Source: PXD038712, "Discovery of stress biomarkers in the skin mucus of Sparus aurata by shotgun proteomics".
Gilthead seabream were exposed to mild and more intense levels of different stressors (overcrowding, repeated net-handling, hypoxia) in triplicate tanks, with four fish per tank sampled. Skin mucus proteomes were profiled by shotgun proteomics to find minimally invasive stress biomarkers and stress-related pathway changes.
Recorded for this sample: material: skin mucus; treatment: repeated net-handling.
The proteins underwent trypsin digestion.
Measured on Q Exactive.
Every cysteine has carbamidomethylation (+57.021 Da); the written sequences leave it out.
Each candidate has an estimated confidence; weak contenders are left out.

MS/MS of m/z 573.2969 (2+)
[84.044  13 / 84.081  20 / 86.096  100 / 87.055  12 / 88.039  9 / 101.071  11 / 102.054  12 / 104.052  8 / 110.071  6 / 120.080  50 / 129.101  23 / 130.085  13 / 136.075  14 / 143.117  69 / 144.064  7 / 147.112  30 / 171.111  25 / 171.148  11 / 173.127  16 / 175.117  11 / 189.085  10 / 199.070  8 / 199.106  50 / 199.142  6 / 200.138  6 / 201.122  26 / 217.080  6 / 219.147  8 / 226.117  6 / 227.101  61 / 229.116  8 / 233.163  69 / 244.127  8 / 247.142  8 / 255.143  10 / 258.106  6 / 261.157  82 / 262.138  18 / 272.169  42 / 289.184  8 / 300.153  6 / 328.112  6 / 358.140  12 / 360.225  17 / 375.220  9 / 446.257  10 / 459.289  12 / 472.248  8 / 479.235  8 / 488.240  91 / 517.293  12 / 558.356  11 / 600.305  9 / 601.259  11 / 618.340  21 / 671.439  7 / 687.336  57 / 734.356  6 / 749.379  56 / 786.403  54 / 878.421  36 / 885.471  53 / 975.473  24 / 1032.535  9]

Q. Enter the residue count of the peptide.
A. The peptide has 11 residues.

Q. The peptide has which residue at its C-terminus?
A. Lysine (K).

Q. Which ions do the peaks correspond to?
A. imm(E-H2O) = 84.04; imm(K-NH3) = 84.08; imm(L/I) = 86.10; imm(D) = 88.04; imm(E) = 102.05; imm(M) = 104.05; y1-H2O = 129.10; y1-NH3 = 130.09; a2 = 143.12; y1 = 147.11; b2 = 171.11; y2-H2O = 244.13; y2 = 262.14; internal ALD = 300.15; internal PEM = 358.14; y3 = 375.22; y4 = 446.26; y9-H2O++ = 479.24; y9++ = 488.24; y5 = 517.29; internal PEMTAA = 601.26; y6 = 618.34; y7 = 749.38; y8 = 878.42; y9 = 975.47

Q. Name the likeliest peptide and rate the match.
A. AVPEMTAALDK, very strong
Further peaks fit a co-eluting peptide: IFVVSQAEPR [z=2] - y1 = 175.12; b2 = 261.16; y2 = 272.17; b3 = 360.23; y4 = 472.25; y5 = 600.31; y6 = 687.34; y7 = 786.40; y8 = 885.47; y9 = 1032.54